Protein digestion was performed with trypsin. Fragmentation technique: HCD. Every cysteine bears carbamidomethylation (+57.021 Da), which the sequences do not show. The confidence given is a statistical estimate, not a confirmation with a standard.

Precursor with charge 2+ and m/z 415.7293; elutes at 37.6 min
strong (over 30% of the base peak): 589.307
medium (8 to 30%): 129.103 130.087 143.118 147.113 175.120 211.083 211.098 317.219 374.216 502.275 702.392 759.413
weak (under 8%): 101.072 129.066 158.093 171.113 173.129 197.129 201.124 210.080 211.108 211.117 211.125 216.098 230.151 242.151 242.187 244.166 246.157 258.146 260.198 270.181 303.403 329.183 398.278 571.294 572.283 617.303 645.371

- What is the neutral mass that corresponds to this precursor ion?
  Mass (neutral) 829.444 Da, computed as (m/z − 1.00728) × 2.

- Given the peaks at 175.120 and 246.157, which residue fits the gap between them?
  Observed difference: 71.037. Matching residue: alanine (A). Residue mass: 71.037.

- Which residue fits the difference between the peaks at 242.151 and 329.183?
  Observed difference: 87.032. Matching residue: serine (S). Residue mass: 87.032.

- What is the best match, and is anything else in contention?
  AGISQQAR - 99%

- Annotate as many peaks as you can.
  y1 (175.12); y2 (246.16); y3 (374.22); y4 (502.28); y5 (589.31); y6 (702.39); y7 (759.41); b2 (129.07); b3 (242.15); b4 (329.18); y1-NH3 (158.09); y5-H2O (571.29); y5-NH3 (572.28); a2 (101.07); internal-GI-CO (143.12); internal-GI (171.11); internal-IS-CO (173.13); internal-IS (201.12); internal-SQ (216.10); internal-GIS (258.15)

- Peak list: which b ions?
  b2, b3 and b4.